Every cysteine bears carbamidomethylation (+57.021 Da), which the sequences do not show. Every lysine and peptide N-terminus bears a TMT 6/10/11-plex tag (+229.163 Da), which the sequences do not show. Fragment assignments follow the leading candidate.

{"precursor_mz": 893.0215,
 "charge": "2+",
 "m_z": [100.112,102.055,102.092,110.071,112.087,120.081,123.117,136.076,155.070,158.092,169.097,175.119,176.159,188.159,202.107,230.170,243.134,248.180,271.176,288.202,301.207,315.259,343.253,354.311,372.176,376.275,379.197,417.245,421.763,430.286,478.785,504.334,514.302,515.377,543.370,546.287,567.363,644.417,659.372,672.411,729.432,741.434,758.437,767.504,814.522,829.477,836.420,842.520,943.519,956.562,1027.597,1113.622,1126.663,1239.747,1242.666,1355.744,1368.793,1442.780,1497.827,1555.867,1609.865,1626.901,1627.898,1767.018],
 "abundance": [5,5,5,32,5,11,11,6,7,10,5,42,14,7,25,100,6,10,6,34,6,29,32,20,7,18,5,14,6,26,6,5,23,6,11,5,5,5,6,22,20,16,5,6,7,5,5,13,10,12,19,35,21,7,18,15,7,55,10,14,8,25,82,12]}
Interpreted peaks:
* 175.119 = y1+ +R
* 288.202 = y2+ +L
* 417.245 = y3+ +E
* 546.287 = y4+ +E
* 659.372 = y5+ +L
* 758.437 = y6+ +V
* 829.477 = y7+ +A
* 943.519 = y8+ +N
* 1113.622 = y10+ +GI
* 1242.666 = y11+ +E
* 1355.744 = y12+ +L
* 1442.780 = y13+ +S
* 343.253 = b1+ +L
* 430.286 = b2+ +S
* 543.370 = b3+ +L
* 672.411 = b4+ +E
* 729.432 = b5+ +G
* 842.520 = b6+ +I
* 956.562 = b7+ +N
* 1027.597 = b8+ +A
* 1126.663 = b9+ +V
* 1239.747 = b10+ +L
* 1368.793 = b11+ +E
* 1497.827 = b12+ +E
* 158.092 = y1-NH3+
* 271.176 = y2-NH3+
* 315.259 = a1+
* 515.377 = a3+
* 644.417 = a4+
* 814.522 = a6+
* 243.134 = int. LE
* 372.176 = int. LEE
* 102.055 = immonium E
* 112.087 = immonium R-NH3
* 230.170 = tag ion
Best candidate: LSLEGINAVLEELR, near certain, 99%
Formula: C76[13C]4H138N19[15N]O25; Theoretical neutral mass: 1784.0247 Da; Precursor mass error: +2.1 ppm; Matched intensity: 61%; Bonds covered: 13 of 13; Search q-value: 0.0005; Residues whose order the peaks leave open: none

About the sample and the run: Sample source (organism): Nematostella vectensis. Protein digestion was performed with trypsin. MS instrument: Q Exactive.